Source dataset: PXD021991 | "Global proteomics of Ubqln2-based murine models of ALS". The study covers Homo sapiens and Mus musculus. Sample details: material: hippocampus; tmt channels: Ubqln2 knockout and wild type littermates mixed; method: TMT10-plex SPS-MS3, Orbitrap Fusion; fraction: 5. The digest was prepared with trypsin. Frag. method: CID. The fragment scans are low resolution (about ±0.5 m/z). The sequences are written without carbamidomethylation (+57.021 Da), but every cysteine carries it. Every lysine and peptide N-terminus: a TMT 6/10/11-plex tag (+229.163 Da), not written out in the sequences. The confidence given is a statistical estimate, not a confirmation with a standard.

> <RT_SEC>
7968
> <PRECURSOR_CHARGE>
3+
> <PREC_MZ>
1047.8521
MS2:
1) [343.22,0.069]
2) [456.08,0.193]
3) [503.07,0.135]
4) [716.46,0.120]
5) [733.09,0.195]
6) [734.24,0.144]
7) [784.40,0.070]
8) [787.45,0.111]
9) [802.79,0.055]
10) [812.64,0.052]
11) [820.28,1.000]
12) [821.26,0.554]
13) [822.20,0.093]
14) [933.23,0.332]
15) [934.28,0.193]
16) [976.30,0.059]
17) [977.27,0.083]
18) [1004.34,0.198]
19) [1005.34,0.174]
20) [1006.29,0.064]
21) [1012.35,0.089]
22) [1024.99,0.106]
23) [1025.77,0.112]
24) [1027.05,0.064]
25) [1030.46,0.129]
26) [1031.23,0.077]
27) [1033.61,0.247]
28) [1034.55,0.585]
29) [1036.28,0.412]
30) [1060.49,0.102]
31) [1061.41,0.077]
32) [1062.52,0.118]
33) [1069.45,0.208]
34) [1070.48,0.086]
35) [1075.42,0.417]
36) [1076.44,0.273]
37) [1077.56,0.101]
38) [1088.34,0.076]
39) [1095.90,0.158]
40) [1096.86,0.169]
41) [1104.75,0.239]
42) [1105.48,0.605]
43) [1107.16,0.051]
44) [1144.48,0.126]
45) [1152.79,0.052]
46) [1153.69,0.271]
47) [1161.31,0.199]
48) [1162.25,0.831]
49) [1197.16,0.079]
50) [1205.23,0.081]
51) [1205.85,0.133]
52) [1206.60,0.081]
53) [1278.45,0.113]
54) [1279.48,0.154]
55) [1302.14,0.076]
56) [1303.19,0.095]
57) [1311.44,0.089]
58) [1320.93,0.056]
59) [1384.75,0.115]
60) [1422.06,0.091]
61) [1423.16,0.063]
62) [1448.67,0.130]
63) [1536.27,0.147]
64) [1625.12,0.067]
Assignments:
503.07 → y4
733.09 → y6
820.28 → y7
933.23 → y8
1004.34 → y9
1075.42 → y10
343.22 → b1
456.08 → b2
716.46 → b4
787.45 → b5
1062.52 → b8
1278.45 → b10
812.64 → b14(2+)
977.27 → b17(2+)
1069.45 → b19(2+)
1105.48 → b20(2+)
1161.31 → b21(2+)
1205.23 → b22(2+)
1448.67 → b26(2+)
1024.99 → b18-18(2+)
1060.49 → b19-18(2+)
1095.90 → b20-18(2+)
821.26 → y7 13C
934.28 → y8 13C
1076.44 → y10 13C
Leading candidate: ILPYASTSSEGSNSTDNIAALSTEQEAR, probable, 90%
PTMs: only the fixed ones
Formula: C128[13C]4H214N35[15N]O52
Error: +1.0 ppm
Intensity explained: 50%
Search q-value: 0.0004
From protein: NHS-like protein 2 (Nhsl2, B1AXH1)
Species: Mus musculus
Neutral mass: 3140.534 Da
Residues whose order the peaks leave open: P3-Y4, S6-S8, S9-E10, G11-S14, T15-N17, T23-E24, Q25-E26, A27-R28